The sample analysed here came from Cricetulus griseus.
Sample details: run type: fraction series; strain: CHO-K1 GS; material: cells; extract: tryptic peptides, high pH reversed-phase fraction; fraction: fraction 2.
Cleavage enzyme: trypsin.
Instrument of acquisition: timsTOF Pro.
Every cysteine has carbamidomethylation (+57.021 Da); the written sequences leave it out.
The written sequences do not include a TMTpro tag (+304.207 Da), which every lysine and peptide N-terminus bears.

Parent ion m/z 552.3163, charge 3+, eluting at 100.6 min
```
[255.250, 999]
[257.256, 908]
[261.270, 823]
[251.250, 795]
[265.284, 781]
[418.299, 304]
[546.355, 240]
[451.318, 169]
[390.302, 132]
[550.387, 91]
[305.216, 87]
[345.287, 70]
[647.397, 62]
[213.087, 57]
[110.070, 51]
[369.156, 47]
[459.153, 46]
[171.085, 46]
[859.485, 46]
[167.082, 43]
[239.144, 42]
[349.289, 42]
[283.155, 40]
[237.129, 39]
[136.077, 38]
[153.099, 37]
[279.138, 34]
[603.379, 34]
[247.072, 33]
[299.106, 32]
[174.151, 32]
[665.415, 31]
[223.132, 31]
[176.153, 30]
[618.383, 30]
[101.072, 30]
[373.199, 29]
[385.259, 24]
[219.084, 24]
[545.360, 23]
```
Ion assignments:
  101.072 imm Q
  305.216 whole tag
  390.302 a1
  418.299 b1
  451.318 y1
  546.355 b2
  550.387 y2
  647.397 b3
  665.415 y3
  859.485 b5
First choice: IQTPDMDVK
Estimated confidence: 99%
Next best: -
Calculated mass: 1653.9257 Da | Precursor error: +0.8 ppm | Intensity explained: 18% | Bonds covered: 7 of 8 | Measured neutral mass: 1653.927 Da | Residues whose order the peaks leave open: P4-D5